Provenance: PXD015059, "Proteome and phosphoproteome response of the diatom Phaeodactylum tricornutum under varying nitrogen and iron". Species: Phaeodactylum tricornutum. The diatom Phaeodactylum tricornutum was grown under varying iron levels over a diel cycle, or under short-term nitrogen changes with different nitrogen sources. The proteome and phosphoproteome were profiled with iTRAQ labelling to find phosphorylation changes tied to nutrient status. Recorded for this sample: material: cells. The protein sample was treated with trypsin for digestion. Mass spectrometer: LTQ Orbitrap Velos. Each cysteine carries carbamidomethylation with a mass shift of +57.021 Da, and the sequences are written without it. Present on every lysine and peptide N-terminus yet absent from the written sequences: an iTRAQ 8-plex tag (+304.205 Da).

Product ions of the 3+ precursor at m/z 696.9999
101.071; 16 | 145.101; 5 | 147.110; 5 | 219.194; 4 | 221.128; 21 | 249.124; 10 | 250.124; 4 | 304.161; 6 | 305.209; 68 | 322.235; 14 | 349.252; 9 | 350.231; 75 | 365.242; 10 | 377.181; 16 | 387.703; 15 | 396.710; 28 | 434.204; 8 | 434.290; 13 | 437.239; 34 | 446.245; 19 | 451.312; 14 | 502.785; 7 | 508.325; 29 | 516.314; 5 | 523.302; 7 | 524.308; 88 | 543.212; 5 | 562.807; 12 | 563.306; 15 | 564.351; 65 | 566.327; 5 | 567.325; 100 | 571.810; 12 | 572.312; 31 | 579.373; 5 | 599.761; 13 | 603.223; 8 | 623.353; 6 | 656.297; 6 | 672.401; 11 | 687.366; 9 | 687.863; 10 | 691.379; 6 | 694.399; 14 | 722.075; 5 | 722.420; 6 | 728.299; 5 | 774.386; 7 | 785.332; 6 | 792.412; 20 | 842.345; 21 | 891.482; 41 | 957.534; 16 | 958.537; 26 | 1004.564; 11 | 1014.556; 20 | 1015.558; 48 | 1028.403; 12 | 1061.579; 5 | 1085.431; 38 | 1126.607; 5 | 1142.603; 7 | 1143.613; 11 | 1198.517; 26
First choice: SNANTVIGGEGGGFM[+15.9949]DRS
Estimated probability: 99%
Other contenders: none
Modifications: oxidation on M15
Chemical formula: C78[13C]7H137N26[15N]O32S
Monoisotopic mass: 2087.9849 Da
Precursor error: -3.4 ppm
Intensity explained: 19%
Species: Phaeodactylum tricornutum
Termini: one end was not made by the enzyme
Order taken from the database: S1-N4, G9-E10, G13-M15, D16-S18
Peak assignments:
* 377.181 = y3
* 543.212 = y11^2+
* 599.761 = y12^2+
* 691.379 = b4
* 728.299 = y6
* 785.332 = y7
* 792.412 = b5
* 842.345 = y8
* 891.482 = b6
* 1004.564 = b7
* 1028.403 = y10
* 1061.579 = b8
* 1085.431 = y11
* 1198.517 = y12